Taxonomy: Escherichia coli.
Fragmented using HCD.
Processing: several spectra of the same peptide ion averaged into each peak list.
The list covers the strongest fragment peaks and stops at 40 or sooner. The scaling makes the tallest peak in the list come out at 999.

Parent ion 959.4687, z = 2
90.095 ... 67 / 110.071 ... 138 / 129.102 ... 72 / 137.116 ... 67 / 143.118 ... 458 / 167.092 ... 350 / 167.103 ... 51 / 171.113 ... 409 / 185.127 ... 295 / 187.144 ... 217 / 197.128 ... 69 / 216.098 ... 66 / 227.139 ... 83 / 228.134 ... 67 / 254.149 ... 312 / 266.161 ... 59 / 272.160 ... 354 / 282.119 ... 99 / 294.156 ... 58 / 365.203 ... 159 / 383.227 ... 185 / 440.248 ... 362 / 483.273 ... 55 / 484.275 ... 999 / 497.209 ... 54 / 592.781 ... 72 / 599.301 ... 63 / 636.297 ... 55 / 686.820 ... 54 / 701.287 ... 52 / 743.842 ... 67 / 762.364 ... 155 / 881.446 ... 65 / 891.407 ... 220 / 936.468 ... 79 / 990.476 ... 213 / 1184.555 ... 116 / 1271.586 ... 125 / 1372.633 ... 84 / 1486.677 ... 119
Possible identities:
1) GITINTSH(+57.02)VEYDTPTR(+57.02) - 0.60
Annotated peaks: 110.071 is imm(H); 143.118 is a2; 171.113 is b2; 254.149 is b3-H2O; 272.160 is b3; 497.209 is int(NTSH(+57.02)); 881.446 is b8